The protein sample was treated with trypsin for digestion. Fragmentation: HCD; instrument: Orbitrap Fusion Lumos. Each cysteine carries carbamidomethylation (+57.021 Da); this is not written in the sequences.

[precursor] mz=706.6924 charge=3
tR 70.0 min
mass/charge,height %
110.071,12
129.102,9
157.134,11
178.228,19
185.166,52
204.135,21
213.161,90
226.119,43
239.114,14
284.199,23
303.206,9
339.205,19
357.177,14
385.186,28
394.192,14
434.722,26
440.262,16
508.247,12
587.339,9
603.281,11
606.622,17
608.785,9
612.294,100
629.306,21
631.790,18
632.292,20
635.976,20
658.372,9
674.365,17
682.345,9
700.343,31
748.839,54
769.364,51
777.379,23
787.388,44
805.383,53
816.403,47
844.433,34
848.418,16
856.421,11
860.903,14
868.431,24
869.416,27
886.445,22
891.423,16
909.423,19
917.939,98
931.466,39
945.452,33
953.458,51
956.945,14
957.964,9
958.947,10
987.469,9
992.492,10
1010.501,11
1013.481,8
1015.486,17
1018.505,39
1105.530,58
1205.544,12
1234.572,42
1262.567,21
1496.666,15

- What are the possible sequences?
  VLAPQISFGPEMASEEERK [99%]

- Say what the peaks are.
  129.102 is y1-H2O, 185.166 is a2, 213.161 is b2, 284.199 is b3, 339.205 is int(PQI), 603.281 is y10++, 612.294 is y16+++, 631.790 is y11++, 632.292 is y11++ M+1, 635.976 is y17+++, 748.839 is y13++, 777.379 is y6, 805.383 is y14++, 848.418 is y7, 860.903 is y15-NH3++, 869.416 is y15++, 909.423 is y16-NH3++, 917.939 is y16++, 953.458 is y17++, 1205.544 is y10, 1262.567 is y11, 1496.666 is y13
Likely also present: HTFSGVASVESSSGEAFHVGK (3+, m/z 707.34): 204.135 is y2, 239.114 is b2, 303.206 is y3, 440.262 is y4, 629.306 is b6, 658.372 is y6, 700.343 is b7, 844.433 is y8, 886.445 is b9, 931.466 is y9, 1015.486 is b10, 1018.505 is y10, 1105.530 is y11, 1234.572 is y12